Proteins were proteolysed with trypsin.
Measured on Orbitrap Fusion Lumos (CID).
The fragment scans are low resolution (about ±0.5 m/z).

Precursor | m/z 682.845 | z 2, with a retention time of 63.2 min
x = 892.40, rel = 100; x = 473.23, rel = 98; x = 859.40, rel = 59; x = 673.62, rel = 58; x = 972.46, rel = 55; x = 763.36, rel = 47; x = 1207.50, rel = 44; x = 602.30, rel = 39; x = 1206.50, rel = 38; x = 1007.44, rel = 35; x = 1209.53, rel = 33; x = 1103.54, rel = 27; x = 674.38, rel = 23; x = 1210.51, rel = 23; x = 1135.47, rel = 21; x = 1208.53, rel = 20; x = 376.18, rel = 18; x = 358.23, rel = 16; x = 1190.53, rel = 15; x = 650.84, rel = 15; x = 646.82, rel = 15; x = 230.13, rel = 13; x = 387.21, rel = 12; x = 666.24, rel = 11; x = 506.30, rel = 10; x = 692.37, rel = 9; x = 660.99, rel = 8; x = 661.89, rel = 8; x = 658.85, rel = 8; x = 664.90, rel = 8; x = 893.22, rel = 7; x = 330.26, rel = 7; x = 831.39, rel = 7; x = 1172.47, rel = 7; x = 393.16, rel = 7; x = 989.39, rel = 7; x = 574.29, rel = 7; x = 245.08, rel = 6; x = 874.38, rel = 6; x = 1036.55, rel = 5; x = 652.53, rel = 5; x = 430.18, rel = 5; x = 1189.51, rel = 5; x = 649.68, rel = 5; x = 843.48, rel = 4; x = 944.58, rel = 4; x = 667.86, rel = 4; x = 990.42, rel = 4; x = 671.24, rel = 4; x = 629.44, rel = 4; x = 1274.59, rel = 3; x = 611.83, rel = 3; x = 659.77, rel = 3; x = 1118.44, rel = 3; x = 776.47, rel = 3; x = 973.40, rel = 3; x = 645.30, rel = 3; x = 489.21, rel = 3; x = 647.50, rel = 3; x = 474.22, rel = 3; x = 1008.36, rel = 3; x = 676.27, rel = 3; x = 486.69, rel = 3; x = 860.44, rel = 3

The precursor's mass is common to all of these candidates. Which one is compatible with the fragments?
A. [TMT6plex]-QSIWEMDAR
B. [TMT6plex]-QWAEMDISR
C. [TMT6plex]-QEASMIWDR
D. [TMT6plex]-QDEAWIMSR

[TMT6plex]-QDEAWIMSR, candidate D.

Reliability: high
Fragment matches: y7 892.40 | b2 473.23 | b5 859.40 | prec-H2O²⁺ 673.62 | b6 972.46 | y6 763.36 | b3 602.30 | y8 1007.44 | b7 1103.54 | y3-NH3 376.18 | b1 358.23 | b8 1190.53 | y4 506.30 | y5 692.37 | y7 13C 893.22 | a1 330.26 | a5 831.39 | b8-H2O 1172.47 | y3 393.16 | y8-H2O 989.39 | a3 574.29 | y2-NH3 245.08 | y7-H2O 874.38 | a6 944.58 | b6 13C 973.40 | a4 645.30 | y4-NH3 489.21 | b2 13C 474.22 | y8 13C 1008.36 | b5 13C 860.44